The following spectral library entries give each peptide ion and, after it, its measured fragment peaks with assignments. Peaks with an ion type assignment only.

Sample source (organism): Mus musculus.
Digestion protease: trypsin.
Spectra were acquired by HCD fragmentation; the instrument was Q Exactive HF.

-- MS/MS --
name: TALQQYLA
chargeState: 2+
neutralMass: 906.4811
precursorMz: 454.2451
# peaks
136.075|999 "immonium Y"
145.097|155 "a2"
173.091|184 "b2"
203.138|72 "y2"
242.148|188 "internal LQ"
257.123|160 "internal QQ"
286.175|108 "b3"
370.208|120 "internal LQQ"
414.232|150 "b4"
524.281|36 "b5-18"
525.267|29 "b5-17"
542.288|155 "b5"
Confidence: 0.98

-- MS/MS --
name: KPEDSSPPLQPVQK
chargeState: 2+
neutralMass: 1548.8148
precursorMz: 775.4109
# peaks
129.102|233 "y1-18"
130.086|89 "y1-17"
147.112|126 "y1"
169.133|158 "internal PV-28"
197.127|117 "internal PV"
226.154|205 "b2"
257.160|250 "y2-18"
258.143|400 "y2-17"
275.170|307 "y2"
325.185|300 "internal QPV"
337.186|136 "b3-18"
342.129|146 "internal PED"
436.254|226 "internal PPLQ"
470.224|95 "b4"
471.290|999 "y4"
582.325|131 "y5-17"
626.275|92 "b6-18"
644.285|292 "b6"
711.365|98 "y13^2"
766.405|102 "p-18^2"
766.901|177 "p-17^2"
809.485|113 "y7"
906.537|583 "y8"
1061.520|110 "b10-18"
1062.507|94 "b10-17"
1079.531|617 "b10"
1195.629|96 "y11"
1275.658|135 "b12"
1421.717|118 "y13"
Confidence: 0.99

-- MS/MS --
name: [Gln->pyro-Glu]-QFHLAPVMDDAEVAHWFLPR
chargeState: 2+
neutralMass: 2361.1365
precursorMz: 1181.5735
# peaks
175.118|48 "y1"
251.149|39 "internal HL"
272.170|88 "y2"
368.170|166 "a3"
385.254|37 "y3"
396.165|999 "b3"
481.253|261 "a4"
509.248|682 "b4"
532.320|38 "y4"
552.291|33 "a5"
580.285|490 "b5"
718.399|78 "y5"
776.403|40 "b7"
855.451|61 "y6"
891.936|30 "y15^2"
926.495|60 "y7"
1025.570|46 "y8"
1154.609|15 "y9"
1225.640|109 "y10"
1340.666|108 "y11"
1455.691|69 "y12"
1586.725|88 "y13"
1685.791|40 "y14"
1764.837|14 "y15-18"
1782.861|618 "y15"
1853.908|151 "y16"
1966.950|29 "y17"
Confidence: 0.99

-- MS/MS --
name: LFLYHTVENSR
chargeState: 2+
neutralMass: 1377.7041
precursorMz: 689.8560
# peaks
120.081|383 "immonium F"
136.075|115 "immonium Y"
175.119|186 "y1"
233.164|688 "a2"
239.112|40 "internal HT"
261.159|999 "b2"
273.134|35 "internal YH-28"
301.128|163 "internal YH"
374.241|231 "b3"
376.194|126 "y3"
412.703|144 "y7-18^2"
414.213|39 "internal LYH"
421.706|214 "y7^2"
494.232|49 "y8-18^2"
503.239|36 "y8^2"
505.233|110 "y4"
604.304|243 "y5"
633.311|49 "y10^2"
687.339|43 "y6-18"
705.350|677 "y6"
824.389|41 "y7-18"
825.387|45 "y7-17"
842.407|629 "y7"
1005.469|468 "y8"
1118.562|199 "y9"
Confidence: 0.99

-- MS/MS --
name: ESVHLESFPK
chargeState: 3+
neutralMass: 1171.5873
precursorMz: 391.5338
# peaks
120.081|999 "immonium F"
129.102|341 "y1-18"
130.086|214 "y1-17"
147.112|361 "y1"
223.155|40 "internal HL-28"
226.154|140 "y2-18"
237.134|115 "internal VH"
244.164|654 "y2"
251.148|103 "internal HL"
429.228|115 "y7^2"
435.196|309 "b4-18"
478.264|65 "y4"
479.260|38 "internal VHLE"
548.278|113 "b5-18"
677.323|69 "b6-18"
720.384|65 "y6"
Confidence: 0.99

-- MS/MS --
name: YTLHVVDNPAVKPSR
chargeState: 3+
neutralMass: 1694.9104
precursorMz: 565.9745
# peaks
136.075|418 "immonium Y"
141.102|107 "internal PA-28"
169.097|166 "internal PA"
175.118|334 "y1"
187.144|509 "internal TL-28"
215.138|151 "internal TL"
223.154|136 "internal LH-28"
237.124|237 "a2"
247.106|148 "b2-18"
251.149|253 "internal LH"
265.117|139 "b2"
342.176|136 "y3-17"
350.217|111 "internal LHV"
359.202|999 "y3"
377.730|283 "y7^2"
434.748|120 "y8^2"
440.241|120 "y12^3"
487.300|613 "y4"
515.259|216 "b4"
541.800|99 "y10^2"
586.364|964 "y5"
591.332|156 "y11^2"
614.329|189 "b5"
657.406|263 "y6"
659.860|132 "y12^2"
713.391|129 "b6"
754.457|297 "y7"
828.434|146 "b7"
942.462|483 "b8"
983.512|147 "y9"
1082.582|163 "y10"
1181.641|98 "y11"
Confidence: 0.99